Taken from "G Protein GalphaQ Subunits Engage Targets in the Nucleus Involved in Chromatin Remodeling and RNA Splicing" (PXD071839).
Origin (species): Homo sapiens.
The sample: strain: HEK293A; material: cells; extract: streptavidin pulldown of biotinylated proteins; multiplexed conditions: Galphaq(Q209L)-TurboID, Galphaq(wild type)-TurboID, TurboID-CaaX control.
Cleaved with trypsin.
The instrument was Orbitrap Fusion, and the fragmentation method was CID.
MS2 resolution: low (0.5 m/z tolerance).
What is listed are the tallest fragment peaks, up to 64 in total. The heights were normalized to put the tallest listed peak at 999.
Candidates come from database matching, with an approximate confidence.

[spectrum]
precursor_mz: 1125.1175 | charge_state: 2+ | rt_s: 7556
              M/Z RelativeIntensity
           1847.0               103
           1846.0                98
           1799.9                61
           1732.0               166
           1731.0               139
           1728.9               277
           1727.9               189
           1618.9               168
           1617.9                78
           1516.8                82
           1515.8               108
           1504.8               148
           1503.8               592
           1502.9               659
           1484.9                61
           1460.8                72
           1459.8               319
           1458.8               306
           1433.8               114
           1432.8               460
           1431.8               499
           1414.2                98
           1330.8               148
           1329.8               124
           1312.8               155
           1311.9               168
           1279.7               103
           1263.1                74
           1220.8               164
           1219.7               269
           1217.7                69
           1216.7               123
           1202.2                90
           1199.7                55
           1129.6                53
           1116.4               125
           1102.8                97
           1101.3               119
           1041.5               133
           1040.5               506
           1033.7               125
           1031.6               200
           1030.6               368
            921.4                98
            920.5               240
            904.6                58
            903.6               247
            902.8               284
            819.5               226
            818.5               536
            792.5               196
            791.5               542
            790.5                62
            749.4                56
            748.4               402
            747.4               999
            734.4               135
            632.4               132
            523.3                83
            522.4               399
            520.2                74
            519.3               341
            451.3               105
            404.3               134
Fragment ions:
- y1, 451.3
- y2, 522.4
- y4, 734.4
- y5, 791.5
- y6, 920.5
- y7, 1033.7
- y9, 1219.7
- y11, 1431.8
- y12, 1502.9
- y13, 1617.9
- y14, 1731.0
- y15, 1846.0
- b1, 404.3
- b2, 519.3
- b3, 632.4
- b4, 747.4
- b5, 818.5
- b7, 1030.6
- b8, 1129.6
- b9, 1216.7
- b10, 1329.8
- b11, 1458.8
- b12, 1515.8
- b14, 1727.9
- y12-H2O, 1484.9
- b9-NH3, 1199.7
- a5, 790.5
- precursor-H2O^2+, 1116.4
- b2 isotope, 520.2
- y2 isotope, 523.3
- b4 isotope, 748.4
- y5 isotope, 792.5
- b5 isotope, 819.5
- y6 isotope, 921.4
- b7 isotope, 1031.6
- b9 isotope, 1217.7
- y9 isotope, 1220.8
- y11 isotope, 1432.8
- b11 isotope, 1459.8
- y12 isotope, 1503.8
- b12 isotope, 1516.8
- y14 isotope, 1732.0
- y15 isotope, 1847.0
Suggested sequence: [+304.2071]-VDIDAPDVSIEGPDAK[+304.2071], probability 99%
Modifications: a TMTpro tag on the N-terminus and a TMTpro tag on K16
Formula: C86[13C]14H163N19[15N]4O34
Error: +5.4 ppm
Bonds covered: 13 of 15
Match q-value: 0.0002
Source protein: Neuroblast differentiation-associated protein AHNAK (AHNAK, Q09666)
Location: 4352-4367
Protein's organism: Homo sapiens
Measured neutral mass: 2248.220 Da
Order taken from the database: P6-D7, P13-D14